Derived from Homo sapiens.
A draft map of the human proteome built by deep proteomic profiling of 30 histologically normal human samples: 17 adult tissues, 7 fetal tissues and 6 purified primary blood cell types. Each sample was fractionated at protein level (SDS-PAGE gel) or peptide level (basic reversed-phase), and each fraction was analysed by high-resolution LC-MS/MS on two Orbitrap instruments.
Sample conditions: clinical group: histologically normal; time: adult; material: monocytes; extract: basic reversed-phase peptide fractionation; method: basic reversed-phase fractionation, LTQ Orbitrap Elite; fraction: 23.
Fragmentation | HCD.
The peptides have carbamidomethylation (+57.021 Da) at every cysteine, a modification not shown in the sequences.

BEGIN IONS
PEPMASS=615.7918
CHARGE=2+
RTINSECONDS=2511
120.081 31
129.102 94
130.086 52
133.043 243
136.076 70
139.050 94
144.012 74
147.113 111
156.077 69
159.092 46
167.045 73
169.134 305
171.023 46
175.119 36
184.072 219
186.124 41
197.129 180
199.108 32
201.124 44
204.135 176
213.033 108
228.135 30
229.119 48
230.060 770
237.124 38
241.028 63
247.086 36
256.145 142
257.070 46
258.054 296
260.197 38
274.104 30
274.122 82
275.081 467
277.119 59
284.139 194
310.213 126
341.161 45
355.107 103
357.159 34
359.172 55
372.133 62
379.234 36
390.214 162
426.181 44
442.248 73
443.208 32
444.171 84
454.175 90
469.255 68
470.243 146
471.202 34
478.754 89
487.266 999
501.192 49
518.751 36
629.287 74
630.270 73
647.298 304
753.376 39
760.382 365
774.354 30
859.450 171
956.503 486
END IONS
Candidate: CNPVLCPWGK
Probability correct: 99%
Modified residues: only the fixed ones
From protein: S-formylglutathione hydrolase (ESD, P10768)
Organism: Homo sapiens
Observed mass: 1229.569 Da
Order taken from the database: C1-N2
Annotated peaks: 147.11 = y1, 204.14 = y2, 390.21 = y3, 487.27 = y4, 647.30 = y5, 760.38 = y6, 859.45 = y7, 956.50 = y8, 478.75 = y8(2+), 275.08 = b2, 372.13 = b3, 471.20 = b4, 129.10 = y1-H2O, 130.09 = y1-NH3, 186.12 = y2-H2O, 469.26 = y4-H2O, 470.24 = y4-NH3, 630.27 = y5-NH3, 257.07 = b2-H2O, 258.05 = b2-NH3, 355.11 = b3-NH3, 454.18 = b4-NH3, 133.04 = a1, 247.09 = a2, 443.21 = a4, 169.13 = int. PV-CO, 197.13 = int. PV, 256.15 = int. PW-CO, 274.12 = int. LC, 284.14 = int. PW, 310.21 = int. PVL, 341.16 = int. PWG, 444.17 = int. CPW, 501.19 = int. CPWG, 753.38 = int. PVLCPW, 159.09 = immonium W